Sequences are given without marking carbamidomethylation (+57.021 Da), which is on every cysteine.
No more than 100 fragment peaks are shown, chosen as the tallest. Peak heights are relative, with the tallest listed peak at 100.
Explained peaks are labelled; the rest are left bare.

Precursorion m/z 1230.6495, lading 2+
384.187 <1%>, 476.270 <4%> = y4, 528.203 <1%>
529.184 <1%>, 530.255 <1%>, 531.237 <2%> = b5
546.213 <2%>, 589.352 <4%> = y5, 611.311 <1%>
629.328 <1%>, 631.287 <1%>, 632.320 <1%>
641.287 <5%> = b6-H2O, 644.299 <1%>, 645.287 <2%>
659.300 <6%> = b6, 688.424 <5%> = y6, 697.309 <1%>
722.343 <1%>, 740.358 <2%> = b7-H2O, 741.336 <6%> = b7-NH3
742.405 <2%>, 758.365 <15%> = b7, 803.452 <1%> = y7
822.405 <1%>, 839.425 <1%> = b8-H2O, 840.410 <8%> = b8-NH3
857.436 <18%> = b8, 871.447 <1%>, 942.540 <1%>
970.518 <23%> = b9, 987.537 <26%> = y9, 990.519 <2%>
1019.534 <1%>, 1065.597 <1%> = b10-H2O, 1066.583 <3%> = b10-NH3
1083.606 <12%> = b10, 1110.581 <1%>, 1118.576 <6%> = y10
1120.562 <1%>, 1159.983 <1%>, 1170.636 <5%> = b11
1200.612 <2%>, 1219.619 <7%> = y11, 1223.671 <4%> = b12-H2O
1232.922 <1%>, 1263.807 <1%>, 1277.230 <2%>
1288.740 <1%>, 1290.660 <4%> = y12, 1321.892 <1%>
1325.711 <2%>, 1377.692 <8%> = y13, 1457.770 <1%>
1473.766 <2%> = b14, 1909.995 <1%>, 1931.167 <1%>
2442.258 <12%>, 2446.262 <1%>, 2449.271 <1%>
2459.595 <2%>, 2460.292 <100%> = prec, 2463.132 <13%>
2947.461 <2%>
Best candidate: LN(+0.98)SNTQVVLLSATMPSDVLEVTK
ID confidence: 0.45
Not ruled out: LNSN(+0.98)TQVVLLSATMPSDVLEVTK 0.40; LNSNTQ(+0.98)VVLLSATMPSDVLEVTK 0.10
From protein: Eukaryotic initiation factor 4A-I (Eif4a1, P60843)
Protein positions: 203-225
Precursor neutral mass: 2459.284 Da

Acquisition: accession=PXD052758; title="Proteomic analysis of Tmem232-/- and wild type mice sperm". Sample: Mus musculus. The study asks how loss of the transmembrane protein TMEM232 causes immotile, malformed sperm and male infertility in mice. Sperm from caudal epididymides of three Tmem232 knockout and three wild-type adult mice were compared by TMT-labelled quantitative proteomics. The sample: material: sperm from caudal epididymis; time: 8 weeks old; multiplexed genotypes: Tmem232 knockout and wild type. The sample was digested using trypsin. What were the spectra measured on? timsTOF Pro. Peaks come from MaxQuant's processed lists, in which most multiply charged fragments are given as 1+.